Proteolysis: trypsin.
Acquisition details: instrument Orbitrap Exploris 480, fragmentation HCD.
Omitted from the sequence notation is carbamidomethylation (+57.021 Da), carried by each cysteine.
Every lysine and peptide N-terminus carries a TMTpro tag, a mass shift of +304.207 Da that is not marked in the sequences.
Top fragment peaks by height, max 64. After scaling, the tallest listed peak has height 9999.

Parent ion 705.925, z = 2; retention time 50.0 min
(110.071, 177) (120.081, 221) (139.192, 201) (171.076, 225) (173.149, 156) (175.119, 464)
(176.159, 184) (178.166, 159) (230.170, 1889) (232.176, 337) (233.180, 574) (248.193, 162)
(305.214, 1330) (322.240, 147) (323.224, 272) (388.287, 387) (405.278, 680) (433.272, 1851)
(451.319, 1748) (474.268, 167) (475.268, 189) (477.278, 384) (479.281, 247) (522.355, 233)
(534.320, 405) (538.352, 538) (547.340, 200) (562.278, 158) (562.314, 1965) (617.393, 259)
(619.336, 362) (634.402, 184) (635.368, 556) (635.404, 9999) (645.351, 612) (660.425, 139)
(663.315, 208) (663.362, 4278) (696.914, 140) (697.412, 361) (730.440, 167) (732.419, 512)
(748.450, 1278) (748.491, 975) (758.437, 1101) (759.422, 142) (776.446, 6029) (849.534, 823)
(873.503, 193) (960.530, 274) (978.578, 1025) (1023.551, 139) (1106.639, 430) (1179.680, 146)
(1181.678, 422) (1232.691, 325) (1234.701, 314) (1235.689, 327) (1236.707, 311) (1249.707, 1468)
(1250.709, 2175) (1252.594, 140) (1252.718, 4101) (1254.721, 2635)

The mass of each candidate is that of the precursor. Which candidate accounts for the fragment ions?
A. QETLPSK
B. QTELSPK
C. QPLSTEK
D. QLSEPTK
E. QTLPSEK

QETLPSK, labeled A. In terms of matched b and y ions, the counts are 12 for A, 9 for B, 5 for C, 4 for D and 5 for E.

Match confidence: 0.99
Peak assignments: 635.404 y3 | 776.446 b4 | 663.362 b3 | 562.314 b2 | 433.272 b1 | 451.319 y1 | 305.214 whole tag | 748.450 a4 | 758.437 b4-H2O | 978.578 y6 | 748.491 y4 | 849.534 y5 | 405.278 a1 | 645.351 b3-H2O | 635.368 a3 | 538.352 y2 | 534.320 a2 | 697.412 prec-NH3 2+ | 960.530 b6 | 617.393 y3-H2O | 873.503 b5 | 759.422 b4-NH3 | 696.914 prec-H2O 2+